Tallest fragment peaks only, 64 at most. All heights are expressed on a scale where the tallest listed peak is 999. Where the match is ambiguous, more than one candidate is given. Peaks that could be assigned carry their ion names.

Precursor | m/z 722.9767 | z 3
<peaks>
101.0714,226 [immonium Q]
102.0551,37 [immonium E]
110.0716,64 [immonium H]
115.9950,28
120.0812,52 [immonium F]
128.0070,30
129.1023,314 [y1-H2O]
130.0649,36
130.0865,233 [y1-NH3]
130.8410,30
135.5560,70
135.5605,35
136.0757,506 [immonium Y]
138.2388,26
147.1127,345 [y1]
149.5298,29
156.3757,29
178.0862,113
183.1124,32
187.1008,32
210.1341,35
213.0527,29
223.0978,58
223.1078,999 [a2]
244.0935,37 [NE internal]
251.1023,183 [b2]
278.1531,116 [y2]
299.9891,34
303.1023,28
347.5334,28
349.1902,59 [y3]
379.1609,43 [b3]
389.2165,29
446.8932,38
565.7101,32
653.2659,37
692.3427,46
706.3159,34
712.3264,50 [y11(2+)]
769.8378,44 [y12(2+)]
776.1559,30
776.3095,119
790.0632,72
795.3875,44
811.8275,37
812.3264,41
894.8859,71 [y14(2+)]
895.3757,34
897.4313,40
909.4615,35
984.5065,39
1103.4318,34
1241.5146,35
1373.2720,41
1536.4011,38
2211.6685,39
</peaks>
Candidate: SYQSYDFFRHDNEEAMK [strong, 90%]
Formula: C95H131N25O32S
Calculated mass: 2165.9113 Da
Precursor mass error: -1.4 ppm
Explained intensity: 68%
Cleavages seen: 7 of 16
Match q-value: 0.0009
Measured neutral mass: 2165.908 Da

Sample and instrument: The biological source of the sample is Mus musculus. Experimental condition: fraction: SAX fraction pH 3. Digestion: trypsin. Fragmentation mode: HCD.